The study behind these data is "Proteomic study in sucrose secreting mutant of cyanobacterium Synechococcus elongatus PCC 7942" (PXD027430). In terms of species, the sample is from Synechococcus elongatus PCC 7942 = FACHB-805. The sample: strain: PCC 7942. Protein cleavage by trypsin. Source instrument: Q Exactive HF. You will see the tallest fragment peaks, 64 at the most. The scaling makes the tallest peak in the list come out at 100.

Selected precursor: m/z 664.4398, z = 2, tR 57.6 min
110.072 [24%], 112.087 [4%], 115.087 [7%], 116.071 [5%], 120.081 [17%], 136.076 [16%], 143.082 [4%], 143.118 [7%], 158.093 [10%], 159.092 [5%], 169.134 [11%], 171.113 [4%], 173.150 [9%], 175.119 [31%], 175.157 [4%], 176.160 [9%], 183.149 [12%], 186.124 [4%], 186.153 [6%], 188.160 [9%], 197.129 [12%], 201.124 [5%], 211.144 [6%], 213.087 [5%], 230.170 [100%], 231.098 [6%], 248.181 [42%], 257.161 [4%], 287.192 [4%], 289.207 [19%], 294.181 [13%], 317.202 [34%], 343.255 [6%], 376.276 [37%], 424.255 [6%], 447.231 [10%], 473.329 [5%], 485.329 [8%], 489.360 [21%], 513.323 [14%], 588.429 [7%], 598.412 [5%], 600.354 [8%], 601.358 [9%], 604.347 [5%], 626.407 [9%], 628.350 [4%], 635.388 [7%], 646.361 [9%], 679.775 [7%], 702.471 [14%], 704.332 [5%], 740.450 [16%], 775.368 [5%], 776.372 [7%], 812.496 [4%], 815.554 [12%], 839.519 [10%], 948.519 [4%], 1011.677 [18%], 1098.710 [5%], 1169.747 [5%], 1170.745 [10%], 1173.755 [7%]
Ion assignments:
376.28,y1
489.36,y2
588.43,y3
702.47,y4
815.55,y5
1011.68,y7
317.20,b1
513.32,b3
626.41,b4
740.45,b5
839.52,b6
289.21,a1
485.33,a3
598.41,a4
424.26,internal-PVLN
230.17,intact tag
Candidate: [TMT6plex]-SPVLNVLK[TMT6plex]
Estimated confidence: very high
Monoisotopic mass: 1326.8641 Da; Share of listed intensity explained: 44%; Bonds covered: 6 of 7; Precursor neutral mass: 1326.865 Da